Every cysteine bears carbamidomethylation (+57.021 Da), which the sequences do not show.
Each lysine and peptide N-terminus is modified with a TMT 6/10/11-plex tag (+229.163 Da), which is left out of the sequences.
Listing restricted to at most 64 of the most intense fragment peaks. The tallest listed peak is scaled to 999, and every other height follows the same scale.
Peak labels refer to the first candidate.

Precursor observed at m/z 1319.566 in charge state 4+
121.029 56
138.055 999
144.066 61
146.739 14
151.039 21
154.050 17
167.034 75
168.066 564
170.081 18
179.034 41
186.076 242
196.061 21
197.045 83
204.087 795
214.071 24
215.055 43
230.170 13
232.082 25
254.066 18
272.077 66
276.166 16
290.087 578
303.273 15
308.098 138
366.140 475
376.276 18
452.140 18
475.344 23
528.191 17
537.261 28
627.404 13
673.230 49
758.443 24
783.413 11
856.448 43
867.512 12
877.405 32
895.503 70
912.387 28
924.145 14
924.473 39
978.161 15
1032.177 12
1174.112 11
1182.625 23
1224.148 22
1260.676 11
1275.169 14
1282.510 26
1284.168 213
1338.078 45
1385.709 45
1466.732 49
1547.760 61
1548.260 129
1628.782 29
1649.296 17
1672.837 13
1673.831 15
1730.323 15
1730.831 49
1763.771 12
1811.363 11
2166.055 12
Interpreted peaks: nothing assigned
Possible sequences: no reliable match
Precursor neutral mass: 5274.235 Da

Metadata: Sample source (organism): Mus musculus. Conditions of this sample: strain: NOD; fraction: HiRIEF fraction 01. Digestion enzyme: trypsin. Instrument used: Q Exactive HF. Fragmentation used: HCD.